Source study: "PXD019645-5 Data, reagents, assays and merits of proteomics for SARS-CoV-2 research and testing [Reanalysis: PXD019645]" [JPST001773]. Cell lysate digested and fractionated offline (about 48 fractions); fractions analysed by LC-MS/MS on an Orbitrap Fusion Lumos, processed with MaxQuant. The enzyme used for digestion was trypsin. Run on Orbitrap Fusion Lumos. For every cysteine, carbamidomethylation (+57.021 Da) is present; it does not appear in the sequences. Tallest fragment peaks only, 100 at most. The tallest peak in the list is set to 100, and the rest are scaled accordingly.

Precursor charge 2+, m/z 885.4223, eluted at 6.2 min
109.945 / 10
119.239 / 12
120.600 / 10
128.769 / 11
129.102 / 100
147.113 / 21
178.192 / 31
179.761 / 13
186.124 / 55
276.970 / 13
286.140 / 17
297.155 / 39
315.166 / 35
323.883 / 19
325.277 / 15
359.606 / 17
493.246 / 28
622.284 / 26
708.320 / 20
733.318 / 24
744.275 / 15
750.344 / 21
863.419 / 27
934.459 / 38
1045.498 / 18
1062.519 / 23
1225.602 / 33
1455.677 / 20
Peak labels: y(1) +K = 147.113 | y(4) +TNM = 493.246 | y(5) +E = 622.284 | y(6) +Q = 750.344 | y(7) +L = 863.419 | y(8) +A = 934.459 | y(9) +Q = 1062.519 | y(10) +Y = 1225.602 | y(12) +TE = 1455.677 | b(2) +GK = 186.124 | b(3) +E = 315.166 | b(6) +TEY = 708.320 | y(1)-H2O = 129.102 | y(6)-NH3 = 733.318 | y(9)-NH3 = 1045.498 | b(3)-H2O = 297.155
Hits:
#1 GKETEYQALQETNMK (high, 99%)
Modifications: none; Elemental formula: C74H120N20O28S; Theoretical neutral mass: 1768.8302 Da; Error: -0.1 ppm; Share of listed intensity explained: 74%; Bond coverage: 10 of 14; Neutral mass: 1768.830 Da; Stretches of unproven order: G1-K2, T4-E5, T12-M14